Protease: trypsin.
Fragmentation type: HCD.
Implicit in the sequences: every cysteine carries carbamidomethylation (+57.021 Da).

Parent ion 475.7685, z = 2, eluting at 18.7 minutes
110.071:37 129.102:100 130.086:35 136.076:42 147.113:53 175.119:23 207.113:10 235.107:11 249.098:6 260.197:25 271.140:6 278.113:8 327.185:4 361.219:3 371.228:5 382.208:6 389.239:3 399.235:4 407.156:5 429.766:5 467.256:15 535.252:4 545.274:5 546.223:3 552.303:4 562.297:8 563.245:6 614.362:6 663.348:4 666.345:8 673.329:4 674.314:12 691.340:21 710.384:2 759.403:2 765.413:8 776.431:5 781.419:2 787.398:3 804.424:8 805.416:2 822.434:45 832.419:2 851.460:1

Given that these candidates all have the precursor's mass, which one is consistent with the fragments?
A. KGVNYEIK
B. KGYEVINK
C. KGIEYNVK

Option A, KGVNYEIK.

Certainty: 0.99
Fragment annotation:
129.102,y1-H2O
130.086,y1-NH3
136.076,Imm-Y
147.113,y1
260.197,y2
271.140,internal GVN
278.113,internal NY
371.228,y3-H2O
382.208,b4-NH3
389.239,y3
399.235,b4
407.156,internal NYE
467.256,p-NH3(2+)
545.274,b5-NH3
552.303,y4
562.297,b5
663.348,a6
666.345,y5
673.329,b6-H2O
674.314,b6-NH3
691.340,b6
765.413,y6
776.431,a7
787.398,b7-NH3
804.424,b7
805.416,y7-NH3
822.434,y7